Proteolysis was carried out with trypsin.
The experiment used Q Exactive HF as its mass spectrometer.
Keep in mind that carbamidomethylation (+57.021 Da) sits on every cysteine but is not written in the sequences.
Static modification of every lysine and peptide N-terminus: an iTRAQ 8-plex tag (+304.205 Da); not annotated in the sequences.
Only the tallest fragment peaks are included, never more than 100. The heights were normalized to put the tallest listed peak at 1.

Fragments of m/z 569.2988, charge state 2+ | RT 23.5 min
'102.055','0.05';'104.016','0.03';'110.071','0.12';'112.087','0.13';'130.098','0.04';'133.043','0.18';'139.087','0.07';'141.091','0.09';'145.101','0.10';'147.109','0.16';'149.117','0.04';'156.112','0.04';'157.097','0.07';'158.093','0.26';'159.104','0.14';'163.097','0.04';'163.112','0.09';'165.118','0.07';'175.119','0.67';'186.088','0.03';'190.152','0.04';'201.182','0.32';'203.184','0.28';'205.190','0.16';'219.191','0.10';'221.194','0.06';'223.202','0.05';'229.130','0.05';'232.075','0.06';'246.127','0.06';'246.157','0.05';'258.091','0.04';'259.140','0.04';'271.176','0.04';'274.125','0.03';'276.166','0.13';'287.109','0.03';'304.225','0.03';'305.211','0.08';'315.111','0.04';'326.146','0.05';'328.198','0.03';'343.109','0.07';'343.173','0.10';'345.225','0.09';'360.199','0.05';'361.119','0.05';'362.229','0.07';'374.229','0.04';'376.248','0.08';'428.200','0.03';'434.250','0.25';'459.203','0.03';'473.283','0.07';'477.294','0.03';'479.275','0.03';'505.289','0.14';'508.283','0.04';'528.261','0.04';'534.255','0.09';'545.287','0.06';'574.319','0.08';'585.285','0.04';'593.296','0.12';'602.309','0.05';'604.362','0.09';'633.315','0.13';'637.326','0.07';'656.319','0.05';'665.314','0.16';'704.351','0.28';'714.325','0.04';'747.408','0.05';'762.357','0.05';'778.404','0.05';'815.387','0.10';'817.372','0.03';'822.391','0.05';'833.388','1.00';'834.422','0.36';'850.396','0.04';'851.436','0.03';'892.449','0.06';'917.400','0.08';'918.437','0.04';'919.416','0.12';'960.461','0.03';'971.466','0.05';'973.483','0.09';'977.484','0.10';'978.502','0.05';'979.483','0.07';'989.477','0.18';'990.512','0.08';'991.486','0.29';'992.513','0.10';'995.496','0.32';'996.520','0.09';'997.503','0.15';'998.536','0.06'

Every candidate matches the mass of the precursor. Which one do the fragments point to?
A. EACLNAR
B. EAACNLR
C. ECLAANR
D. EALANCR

The peptide is EACLNAR (A).

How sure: 99%
Peak annotations: y1 (175.119), y2 (246.157), y3 (360.199), y4 (473.283), y5 (633.315), y6 (704.351), b1 (434.250), b2 (505.289), b3 (665.314), b4 (778.404), b5 (892.449), y1-NH3 (158.093), y2-NH3 (229.130), y3-NH3 (343.173), a2 (477.294), a3 (637.326), internal-ACLN (459.203), immonium E (102.055), immonium R-NH3 (112.087), immonium C(cam) (133.043), whole tag (305.211)